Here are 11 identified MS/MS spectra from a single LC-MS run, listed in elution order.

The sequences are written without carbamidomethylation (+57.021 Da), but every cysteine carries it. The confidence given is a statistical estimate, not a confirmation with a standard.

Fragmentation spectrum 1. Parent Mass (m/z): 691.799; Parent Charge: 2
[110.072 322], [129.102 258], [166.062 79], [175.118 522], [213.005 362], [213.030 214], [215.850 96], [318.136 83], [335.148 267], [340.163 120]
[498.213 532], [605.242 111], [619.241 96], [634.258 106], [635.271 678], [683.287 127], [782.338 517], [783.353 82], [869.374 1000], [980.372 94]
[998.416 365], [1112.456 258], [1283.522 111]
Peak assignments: 110.072 imm(H) | 129.102 a2 | 175.118 y1 | 335.148 y2 | 498.213 y3 | 605.242 y9-NH3^2 | 635.271 y4 | 683.287 p-NH3^2 | 782.338 y5 | 869.374 y6 | 998.416 y7 | 1112.456 y8 | 1283.522 y10
Suggested sequence: VGNNESFHYCR, 99%

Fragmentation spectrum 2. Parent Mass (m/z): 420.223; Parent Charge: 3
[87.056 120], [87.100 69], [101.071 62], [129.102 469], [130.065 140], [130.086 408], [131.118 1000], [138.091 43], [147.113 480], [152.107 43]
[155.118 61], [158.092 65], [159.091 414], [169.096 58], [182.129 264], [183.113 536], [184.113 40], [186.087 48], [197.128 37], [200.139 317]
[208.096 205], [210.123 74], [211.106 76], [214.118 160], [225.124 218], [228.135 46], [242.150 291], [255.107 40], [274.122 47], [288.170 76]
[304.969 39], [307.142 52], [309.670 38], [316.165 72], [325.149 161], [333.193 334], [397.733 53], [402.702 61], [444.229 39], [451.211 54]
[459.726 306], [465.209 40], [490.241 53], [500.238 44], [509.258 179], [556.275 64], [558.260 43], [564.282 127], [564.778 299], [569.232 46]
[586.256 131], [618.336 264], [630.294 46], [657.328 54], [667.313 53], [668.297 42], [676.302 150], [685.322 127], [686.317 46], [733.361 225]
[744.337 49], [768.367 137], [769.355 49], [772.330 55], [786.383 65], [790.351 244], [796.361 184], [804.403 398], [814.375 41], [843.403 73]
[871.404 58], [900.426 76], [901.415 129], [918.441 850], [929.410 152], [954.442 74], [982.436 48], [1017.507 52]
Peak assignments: 87.056 imm(N) | 101.071 imm(Q) | 129.102 y1-H2O | 130.086 y1-NH3 | 147.113 y1 | 158.092 internal-NA-CO | 159.091 imm(W) | 186.087 internal-NA | 200.139 internal-QV-CO | 214.118 internal-VN | 225.124 b2-NH3 | 228.135 internal-QV | 242.150 b2 | 309.670 y4^2 | 316.165 y2-NH3 | 333.193 y2 | 402.702 y6^2 | 444.229 y3-H2O | 451.211 y7-NH3^2 | 459.726 y7^2 | 509.258 y8^2 | 564.282 y9-H2O^2 | 564.778 y9-NH3^2 | 618.336 y4 | 733.361 y5 | 786.383 y6-H2O | 804.403 y6 | 900.426 y7-H2O | 901.415 y7-NH3 | 918.441 y7 | 1017.507 y8
Suggested sequence: LQVNADREWK, 99%

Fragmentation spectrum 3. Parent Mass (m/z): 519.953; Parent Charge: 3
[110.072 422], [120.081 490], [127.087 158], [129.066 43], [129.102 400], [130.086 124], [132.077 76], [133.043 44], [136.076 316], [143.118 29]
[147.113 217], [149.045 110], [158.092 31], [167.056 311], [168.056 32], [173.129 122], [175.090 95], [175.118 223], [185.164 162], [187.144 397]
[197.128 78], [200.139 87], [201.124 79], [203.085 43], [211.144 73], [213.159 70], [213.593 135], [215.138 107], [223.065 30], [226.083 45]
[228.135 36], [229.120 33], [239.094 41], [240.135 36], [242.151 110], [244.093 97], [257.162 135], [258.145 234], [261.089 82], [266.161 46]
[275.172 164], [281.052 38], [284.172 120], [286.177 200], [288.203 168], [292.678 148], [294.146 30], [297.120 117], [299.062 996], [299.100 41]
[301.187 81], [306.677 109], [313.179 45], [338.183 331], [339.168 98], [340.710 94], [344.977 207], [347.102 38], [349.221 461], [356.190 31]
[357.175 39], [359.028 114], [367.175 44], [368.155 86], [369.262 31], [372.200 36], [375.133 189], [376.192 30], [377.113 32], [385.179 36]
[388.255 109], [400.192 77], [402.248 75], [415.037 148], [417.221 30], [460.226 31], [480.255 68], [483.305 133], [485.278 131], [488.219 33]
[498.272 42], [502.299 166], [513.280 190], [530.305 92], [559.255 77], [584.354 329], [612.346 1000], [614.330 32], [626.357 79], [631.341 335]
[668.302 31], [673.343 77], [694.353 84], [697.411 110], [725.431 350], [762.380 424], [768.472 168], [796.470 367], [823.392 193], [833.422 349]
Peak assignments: 129.102 y1-H2O | 130.086 y1-NH3 | 147.113 y1 | 185.164 a2 | 213.159 b2 | 242.151 b4^2 | 257.162 y2-H2O | 258.145 y2-NH3 | 275.172 y2 | 306.677 b5^2 | 339.168 internal-NEL-H2O | 356.190 internal-NLQ | 357.175 internal-NEL | 369.262 b3 | 375.133 internal-MEN | 388.255 y3 | 400.192 internal-RNE | 483.305 b4 | 485.278 y4-NH3 | 488.219 internal-MENL | 502.299 y4 | 513.280 internal-IRNE | 584.354 a5 | 612.346 b5 | 631.341 y5 | 673.343 y11^2 | 725.431 b6 | 762.380 y6 | 768.472 a7 | 796.470 b7 | 833.422 y7
Suggested sequence: VIRNELAMENLQK, 99%

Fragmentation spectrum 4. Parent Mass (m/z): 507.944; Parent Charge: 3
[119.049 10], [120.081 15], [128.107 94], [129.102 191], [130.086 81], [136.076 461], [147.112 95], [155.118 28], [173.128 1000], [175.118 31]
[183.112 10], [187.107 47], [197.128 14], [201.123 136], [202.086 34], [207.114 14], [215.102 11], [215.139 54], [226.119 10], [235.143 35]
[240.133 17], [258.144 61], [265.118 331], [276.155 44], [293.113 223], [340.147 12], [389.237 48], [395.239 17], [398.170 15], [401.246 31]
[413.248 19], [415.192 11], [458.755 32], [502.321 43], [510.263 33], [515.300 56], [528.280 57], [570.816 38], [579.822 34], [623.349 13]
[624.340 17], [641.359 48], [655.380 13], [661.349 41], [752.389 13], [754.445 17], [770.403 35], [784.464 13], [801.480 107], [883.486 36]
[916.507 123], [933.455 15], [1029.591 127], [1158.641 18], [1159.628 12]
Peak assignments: 129.102 y1-H2O | 130.086 y1-NH3 | 136.076 imm(Y) | 147.112 y1 | 173.128 a2 | 183.112 b2-H2O | 201.123 b2 | 258.144 y2-H2O | 265.118 internal-YE-CO | 276.155 y2 | 293.113 internal-YE | 389.237 y3 | 401.246 y7^2 | 413.248 internal-GNKL | 415.192 internal-DGNK | 458.755 y8^2 | 502.321 y4 | 515.300 y9^2 | 570.816 y10-H2O^2 | 579.822 y10^2 | 661.349 y11^2 | 784.464 y7-NH3 | 801.480 y7 | 916.507 y8 | 1029.591 y9 | 1158.641 y10
Suggested sequence: TVYELDGNKLLEK, 99%

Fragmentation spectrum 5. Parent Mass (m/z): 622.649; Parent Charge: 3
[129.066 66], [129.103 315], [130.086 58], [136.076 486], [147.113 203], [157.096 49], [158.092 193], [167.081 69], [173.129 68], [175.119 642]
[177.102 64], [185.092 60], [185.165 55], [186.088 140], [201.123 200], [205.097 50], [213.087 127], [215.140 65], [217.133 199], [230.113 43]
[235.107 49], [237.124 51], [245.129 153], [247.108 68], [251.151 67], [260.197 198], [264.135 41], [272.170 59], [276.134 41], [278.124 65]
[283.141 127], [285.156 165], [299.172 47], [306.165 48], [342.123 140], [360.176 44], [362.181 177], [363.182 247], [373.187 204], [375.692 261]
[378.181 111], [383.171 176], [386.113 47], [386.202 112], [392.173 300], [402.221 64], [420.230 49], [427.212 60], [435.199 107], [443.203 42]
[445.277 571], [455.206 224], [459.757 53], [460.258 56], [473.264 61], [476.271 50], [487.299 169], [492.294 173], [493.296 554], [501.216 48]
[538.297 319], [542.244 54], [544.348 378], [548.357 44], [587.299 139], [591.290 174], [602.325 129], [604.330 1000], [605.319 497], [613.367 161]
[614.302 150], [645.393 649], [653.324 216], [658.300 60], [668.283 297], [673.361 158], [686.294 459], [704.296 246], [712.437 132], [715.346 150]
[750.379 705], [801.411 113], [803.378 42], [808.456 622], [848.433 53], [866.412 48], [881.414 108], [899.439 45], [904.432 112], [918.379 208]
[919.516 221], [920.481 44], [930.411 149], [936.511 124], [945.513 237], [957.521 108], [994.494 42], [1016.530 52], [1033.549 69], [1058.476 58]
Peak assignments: 129.103 y1-H2O | 130.086 y1-NH3 | 136.076 imm(Y) | 147.113 y1 | 260.197 y2 | 278.124 b3-CH4SO | 285.156 internal-VGQ | 299.172 internal-GQL | 342.123 b3 | 373.187 internal-PFQ | 383.171 b8-H2O^2 | 386.202 internal-TVGQ | 392.173 b8^2 | 427.212 a4 | 445.277 y4 | 455.206 b4 | 459.757 y8-H2O^2 | 460.258 y8-H2O^2+i | 542.244 b5 | 544.348 y5 | 645.393 y6 | 658.300 a7 | 668.283 b7-H2O | 686.294 b7 | 808.456 y7 | 866.412 b9-CH4SO | 930.411 b9 | 936.511 y8 | 1058.476 b10
Suggested sequence: GM(ox)HISGSPFQYTVGQLK, 90%

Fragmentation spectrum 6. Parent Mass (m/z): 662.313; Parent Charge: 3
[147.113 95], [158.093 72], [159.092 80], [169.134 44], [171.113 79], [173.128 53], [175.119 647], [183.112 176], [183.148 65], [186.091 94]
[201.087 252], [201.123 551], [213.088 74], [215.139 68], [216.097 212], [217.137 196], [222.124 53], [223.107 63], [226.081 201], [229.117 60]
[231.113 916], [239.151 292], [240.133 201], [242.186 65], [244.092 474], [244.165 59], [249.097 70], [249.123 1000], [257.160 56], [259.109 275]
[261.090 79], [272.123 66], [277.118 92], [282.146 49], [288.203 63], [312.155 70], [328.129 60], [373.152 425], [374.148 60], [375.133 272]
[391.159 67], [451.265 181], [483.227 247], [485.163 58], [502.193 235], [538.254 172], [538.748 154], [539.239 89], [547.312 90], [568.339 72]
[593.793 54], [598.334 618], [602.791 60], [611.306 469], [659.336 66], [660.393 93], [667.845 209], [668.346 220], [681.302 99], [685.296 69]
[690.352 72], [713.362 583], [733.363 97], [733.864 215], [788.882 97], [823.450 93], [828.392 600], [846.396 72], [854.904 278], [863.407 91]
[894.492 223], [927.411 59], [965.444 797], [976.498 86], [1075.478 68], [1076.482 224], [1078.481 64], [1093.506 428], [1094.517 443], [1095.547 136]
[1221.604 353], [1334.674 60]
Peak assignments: 158.093 y1-NH3 | 175.119 y1 | 216.097 internal-NE-CO | 226.081 internal-NE-H2O | 242.186 internal-IK | 244.092 internal-NE | 249.123 a2 | 257.160 internal-KQ | 259.109 b2-H2O | 261.090 internal-EM | 277.118 b2 | 288.203 y2 | 373.152 b3-H2O | 375.133 internal-NEM | 391.159 b3 | 451.265 y3 | 483.227 y7^2 | 502.193 b4-H2O | 538.254 y8-H2O^2 | 538.748 y8-NH3^2 | 598.334 y4 | 602.791 y9-NH3^2 | 611.306 y9^2 | 659.336 y10-NH3^2 | 667.845 y10^2 | 668.346 y10^2+i | 685.296 b11-H2O^2 | 713.362 y5 | 733.363 y11^2 | 788.882 y12-H2O^2 | 828.392 y6 | 846.396 y13-NH3^2 | 854.904 y13^2 | 965.444 y7 | 1076.482 y8-NH3 | 1093.506 y8 | 1094.517 y8+i | 1221.604 y9 | 1334.674 y10
Suggested sequence: EFNEMIKQHDDFYLR, 99%
Likely interfering peptide: EVAEAYLGETIK, 2+, precursor 661.85. Ions: 147.113 y1 | 229.117 b2 | 547.312 y5 | 660.393 y6 | 823.450 y7 | 894.492 y8

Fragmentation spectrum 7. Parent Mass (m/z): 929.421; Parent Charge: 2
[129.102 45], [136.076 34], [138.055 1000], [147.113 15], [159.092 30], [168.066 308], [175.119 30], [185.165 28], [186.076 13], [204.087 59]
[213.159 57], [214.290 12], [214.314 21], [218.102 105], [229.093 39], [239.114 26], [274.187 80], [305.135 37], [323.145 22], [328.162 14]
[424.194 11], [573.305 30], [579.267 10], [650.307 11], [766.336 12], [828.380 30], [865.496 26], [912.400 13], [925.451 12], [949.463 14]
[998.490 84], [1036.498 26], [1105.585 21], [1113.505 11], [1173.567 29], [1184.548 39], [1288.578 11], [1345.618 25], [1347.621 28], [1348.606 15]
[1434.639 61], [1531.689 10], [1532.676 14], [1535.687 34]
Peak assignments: 136.076 imm(Y) | 159.092 imm(W) | 175.119 y1 | 305.135 b3-H2O | 323.145 b3 | 424.194 b4 | 828.380 y14-NH3^2 | 998.490 y8 | 1113.505 y9 | 1184.548 y10 | 1347.621 y11 | 1434.639 y12 | 1535.687 y13
Suggested sequence: GQHTSYADGVNWYGFR, 90%

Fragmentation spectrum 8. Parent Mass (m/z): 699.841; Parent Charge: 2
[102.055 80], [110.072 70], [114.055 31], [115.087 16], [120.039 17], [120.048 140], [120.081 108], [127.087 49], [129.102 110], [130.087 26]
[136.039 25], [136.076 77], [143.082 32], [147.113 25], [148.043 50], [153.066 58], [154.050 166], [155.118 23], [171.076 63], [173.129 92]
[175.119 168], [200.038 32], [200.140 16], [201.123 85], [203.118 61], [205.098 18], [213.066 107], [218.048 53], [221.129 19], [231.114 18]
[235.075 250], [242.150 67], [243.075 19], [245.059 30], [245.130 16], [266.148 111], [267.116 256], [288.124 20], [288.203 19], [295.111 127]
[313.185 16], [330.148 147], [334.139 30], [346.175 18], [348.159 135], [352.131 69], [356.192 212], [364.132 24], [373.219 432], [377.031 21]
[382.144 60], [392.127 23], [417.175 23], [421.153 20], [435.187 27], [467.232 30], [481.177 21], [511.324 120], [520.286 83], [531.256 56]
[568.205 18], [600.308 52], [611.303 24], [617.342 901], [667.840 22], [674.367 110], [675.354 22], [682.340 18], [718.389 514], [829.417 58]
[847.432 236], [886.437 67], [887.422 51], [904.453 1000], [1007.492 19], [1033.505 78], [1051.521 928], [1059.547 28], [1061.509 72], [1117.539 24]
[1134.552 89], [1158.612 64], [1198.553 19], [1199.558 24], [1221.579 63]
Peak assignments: 102.055 imm(E) | 120.081 imm(F) | 173.129 a2 | 175.119 y1 | 201.123 b2 | 205.098 internal-FG | 235.075 internal-SM(ox) | 245.130 internal-PF | 267.116 internal-M(ox)F-CO | 295.111 internal-M(ox)F | 330.148 b3-H2O | 334.139 internal-FGE | 346.175 internal-TPF | 348.159 b3 | 352.131 internal-M(ox)FG | 356.192 y3-NH3 | 364.132 internal-SM(ox)F-H2O | 373.219 y3 | 382.144 internal-SM(ox)F | 435.187 internal-FGET | 481.177 internal-M(ox)FGE | 520.286 y4 | 600.308 y5-NH3 | 617.342 y5 | 667.840 p-CH4SO^2 | 718.389 y6 | 829.417 y7-H2O | 847.432 y7 | 886.437 y8-H2O | 887.422 y8-NH3 | 904.453 y8 | 1033.505 y9-H2O | 1051.521 y9 | 1134.552 y10-CH4SO | 1198.553 y10 | 1199.558 y10+i
Suggested sequence: LSM(ox)FGETPFPTR, 99%

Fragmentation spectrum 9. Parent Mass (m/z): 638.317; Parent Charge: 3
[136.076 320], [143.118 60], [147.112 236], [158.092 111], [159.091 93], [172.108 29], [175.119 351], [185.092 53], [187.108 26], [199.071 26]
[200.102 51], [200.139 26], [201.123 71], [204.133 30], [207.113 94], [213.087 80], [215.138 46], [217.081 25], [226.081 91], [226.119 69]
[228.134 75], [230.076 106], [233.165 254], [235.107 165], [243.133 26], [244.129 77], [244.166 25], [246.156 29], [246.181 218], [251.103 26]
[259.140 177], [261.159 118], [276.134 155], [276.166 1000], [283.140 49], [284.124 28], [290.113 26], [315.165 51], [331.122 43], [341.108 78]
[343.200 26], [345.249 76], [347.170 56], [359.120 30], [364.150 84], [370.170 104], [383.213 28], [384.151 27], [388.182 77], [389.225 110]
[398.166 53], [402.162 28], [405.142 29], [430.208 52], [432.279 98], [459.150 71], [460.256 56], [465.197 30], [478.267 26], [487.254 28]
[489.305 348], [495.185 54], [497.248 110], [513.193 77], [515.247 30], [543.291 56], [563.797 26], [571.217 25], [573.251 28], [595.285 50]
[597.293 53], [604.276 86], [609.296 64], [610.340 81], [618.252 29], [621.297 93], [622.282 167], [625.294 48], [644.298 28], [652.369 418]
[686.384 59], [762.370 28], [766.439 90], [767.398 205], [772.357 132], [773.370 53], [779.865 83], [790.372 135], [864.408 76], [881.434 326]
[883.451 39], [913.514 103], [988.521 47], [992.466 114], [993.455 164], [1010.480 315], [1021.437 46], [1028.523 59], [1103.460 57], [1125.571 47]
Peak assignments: 136.076 imm(Y) | 147.112 y1 | 226.119 internal-GSV-H2O | 228.134 internal-GGI | 230.076 internal-DGG | 233.165 a2 | 244.129 internal-GSV | 246.181 y2 | 261.159 b2 | 331.122 internal-TDGG | 341.108 internal-END-H2O | 343.200 internal-GSVV | 345.249 y3 | 347.170 internal-FQA | 359.120 internal-END | 432.279 y4 | 460.256 b4 | 489.305 y5 | 543.291 b5-H2O | 652.369 y6 | 767.398 y7 | 772.357 b8-H2O | 790.372 b8 | 864.408 y8-NH3 | 881.434 y8 | 992.466 y9-H2O | 993.455 y9-NH3 | 1010.480 y9
Suggested sequence: IFQATDGGIENDYGSVVK, 99%

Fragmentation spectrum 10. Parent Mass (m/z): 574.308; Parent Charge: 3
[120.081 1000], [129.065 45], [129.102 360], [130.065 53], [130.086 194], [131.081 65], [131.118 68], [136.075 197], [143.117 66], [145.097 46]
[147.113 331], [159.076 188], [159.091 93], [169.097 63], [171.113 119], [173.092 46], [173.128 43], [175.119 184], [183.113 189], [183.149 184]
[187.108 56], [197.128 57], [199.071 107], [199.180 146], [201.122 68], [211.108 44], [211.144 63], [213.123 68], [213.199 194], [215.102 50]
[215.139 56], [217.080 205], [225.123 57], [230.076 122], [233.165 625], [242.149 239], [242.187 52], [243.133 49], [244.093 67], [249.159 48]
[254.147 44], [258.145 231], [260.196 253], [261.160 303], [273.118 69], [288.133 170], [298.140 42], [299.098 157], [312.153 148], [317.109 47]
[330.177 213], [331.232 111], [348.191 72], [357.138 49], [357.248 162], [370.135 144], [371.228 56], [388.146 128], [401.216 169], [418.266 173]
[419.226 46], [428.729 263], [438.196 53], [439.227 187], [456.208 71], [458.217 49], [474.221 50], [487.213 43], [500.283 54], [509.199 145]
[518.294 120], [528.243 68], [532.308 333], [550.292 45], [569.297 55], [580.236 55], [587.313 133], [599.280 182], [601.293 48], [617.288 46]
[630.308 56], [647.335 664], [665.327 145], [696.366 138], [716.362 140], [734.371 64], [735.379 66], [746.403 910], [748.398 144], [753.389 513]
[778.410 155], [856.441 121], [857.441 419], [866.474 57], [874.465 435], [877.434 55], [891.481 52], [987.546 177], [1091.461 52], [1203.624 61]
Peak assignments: 120.081 imm(F) | 129.102 y1-H2O | 130.086 y1-NH3 | 131.081 internal-SA-CO | 143.117 internal-AV-CO | 147.113 y1 | 159.076 internal-SA | 169.097 internal-VS-H2O | 171.113 internal-AV | 187.108 internal-VS | 199.071 internal-SE-H2O | 201.122 y4-NH3^2 | 215.102 internal-VD | 215.139 internal-EI-CO | 217.080 internal-SE | 225.123 internal-EI-H2O | 230.076 internal-DN | 233.165 a2 | 242.149 internal-IQ | 242.187 y2-H2O | 243.133 internal-EI | 258.145 y5-NH3^2 | 260.196 y2 | 261.160 b2 | 273.118 internal-NSA | 299.098 internal-DNS-H2O | 317.109 internal-DNS | 330.177 b3-H2O | 331.232 y3 | 348.191 b3 | 388.146 internal-DNSA | 401.216 b4-H2O | 418.266 y4 | 419.226 b4 | 428.729 y8-H2O^2 | 500.283 b5-H2O | 518.294 b5 | 532.308 y5 | 587.313 b6-H2O | 630.308 y6-NH3 | 647.335 y6 | 716.362 b7-H2O | 734.371 b7 | 746.403 y7 | 856.441 y8-H2O | 857.441 y8-NH3 | 874.465 y8 | 987.546 y9 | 1203.624 y11
Suggested sequence: LFSAVSEIQVDNSALK, 99%

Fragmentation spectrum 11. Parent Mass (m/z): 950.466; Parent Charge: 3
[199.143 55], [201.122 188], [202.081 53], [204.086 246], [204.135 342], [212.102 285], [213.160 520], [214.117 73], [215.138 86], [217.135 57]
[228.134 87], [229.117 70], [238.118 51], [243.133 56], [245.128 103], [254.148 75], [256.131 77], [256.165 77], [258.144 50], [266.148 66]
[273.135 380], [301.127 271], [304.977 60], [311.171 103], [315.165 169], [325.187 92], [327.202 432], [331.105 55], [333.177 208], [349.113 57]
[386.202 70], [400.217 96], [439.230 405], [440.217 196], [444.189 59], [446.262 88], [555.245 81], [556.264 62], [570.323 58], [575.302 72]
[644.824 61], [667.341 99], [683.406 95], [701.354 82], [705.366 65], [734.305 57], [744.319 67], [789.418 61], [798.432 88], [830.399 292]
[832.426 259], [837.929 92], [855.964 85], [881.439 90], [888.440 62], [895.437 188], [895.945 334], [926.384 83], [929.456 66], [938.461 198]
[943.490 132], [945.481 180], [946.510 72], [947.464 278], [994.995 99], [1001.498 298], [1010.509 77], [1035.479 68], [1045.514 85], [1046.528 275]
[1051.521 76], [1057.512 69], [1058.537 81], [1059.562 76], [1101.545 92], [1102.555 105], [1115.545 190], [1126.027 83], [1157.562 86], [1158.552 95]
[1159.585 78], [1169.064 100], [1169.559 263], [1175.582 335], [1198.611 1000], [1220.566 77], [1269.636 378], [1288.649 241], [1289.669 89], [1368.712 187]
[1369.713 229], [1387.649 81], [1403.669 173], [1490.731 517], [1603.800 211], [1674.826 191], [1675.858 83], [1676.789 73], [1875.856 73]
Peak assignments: 204.135 y2 | 213.160 b2 | 315.165 y3-H2O | 327.202 b3 | 333.177 y3 | 386.202 internal-LNSA | 446.262 y4 | 575.302 y5 | 644.824 y11^2 | 832.426 y7 | 837.929 y15^2 | 881.439 y16^2 | 929.456 y8-H2O | 938.461 y17^2 | 947.464 y8 | 994.995 y18^2 | 1045.514 y19^2 | 1046.528 y9 | 1157.562 b10-H2O | 1158.552 y10-NH3 | 1169.064 y21^2 | 1169.559 y21^2+i | 1175.582 y10 | 1288.649 y11 | 1403.669 y12 | 1490.731 y13 | 1603.800 y14 | 1674.826 b15
Suggested sequence: LVNWSCTLNSAISDIEVDKEELEGK, 99%

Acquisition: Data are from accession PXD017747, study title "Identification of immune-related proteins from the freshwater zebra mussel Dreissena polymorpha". This sample is of Dreissena polymorpha origin. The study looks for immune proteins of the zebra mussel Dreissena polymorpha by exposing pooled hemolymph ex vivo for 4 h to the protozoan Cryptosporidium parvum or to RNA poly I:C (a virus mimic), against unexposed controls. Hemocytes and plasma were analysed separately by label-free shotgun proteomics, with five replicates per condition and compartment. The digest was prepared with trypsin. Spectrometer: Q Exactive HF.